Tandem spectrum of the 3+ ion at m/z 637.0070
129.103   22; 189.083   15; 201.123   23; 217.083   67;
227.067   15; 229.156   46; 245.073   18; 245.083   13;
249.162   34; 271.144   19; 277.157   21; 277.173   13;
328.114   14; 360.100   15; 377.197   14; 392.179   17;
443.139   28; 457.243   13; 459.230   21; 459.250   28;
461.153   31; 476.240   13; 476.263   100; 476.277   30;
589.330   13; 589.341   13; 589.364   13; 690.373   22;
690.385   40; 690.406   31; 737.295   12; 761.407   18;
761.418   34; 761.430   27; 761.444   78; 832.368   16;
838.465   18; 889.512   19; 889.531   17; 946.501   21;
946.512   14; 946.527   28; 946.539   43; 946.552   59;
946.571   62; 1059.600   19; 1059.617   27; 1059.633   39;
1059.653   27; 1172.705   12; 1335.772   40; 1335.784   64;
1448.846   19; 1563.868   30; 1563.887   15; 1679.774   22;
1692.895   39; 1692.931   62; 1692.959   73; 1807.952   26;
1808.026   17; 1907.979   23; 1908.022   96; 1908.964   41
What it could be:
  TDEDIYLLGKATLPGFR: 0.99
Mass error: -0.1 ppm | Intensity explained: 39% | Cleavages seen: 13 of 16 | Taxon: Homo sapiens
Fragment ions:
| m/z | ion |
|---|---|
| 476.263 | y4 |
| 589.341 | y5 |
| 690.385 | y6 |
| 761.430 | y7 |
| 889.531 | y8 |
| 946.552 | y9 |
| 1059.633 | y10 |
| 1172.705 | y11 |
| 1335.784 | y12 |
| 1448.846 | y13 |
| 1563.887 | y14 |
| 1692.931 | y15 |
| 1807.952 | y16 |
| 217.083 | b2 |
| 461.153 | b4 |
| 737.295 | b6 |
| 459.230 | y4-17 |
| 838.465 | y15-17^2+ |
| 328.114 | b3-18 |
| 443.139 | b4-18 |
| 832.368 | b7-18 |
| 189.083 | a2 |
| 360.100 | internal DED |
| 392.179 | internal DIY |

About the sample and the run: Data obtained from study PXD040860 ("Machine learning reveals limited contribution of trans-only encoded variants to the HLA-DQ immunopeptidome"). The sample under study is from Homo sapiens. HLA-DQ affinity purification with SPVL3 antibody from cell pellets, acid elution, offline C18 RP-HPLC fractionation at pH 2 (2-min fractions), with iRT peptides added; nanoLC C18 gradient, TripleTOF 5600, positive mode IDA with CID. Protease: none. Instrument of acquisition: TripleTOF 5600.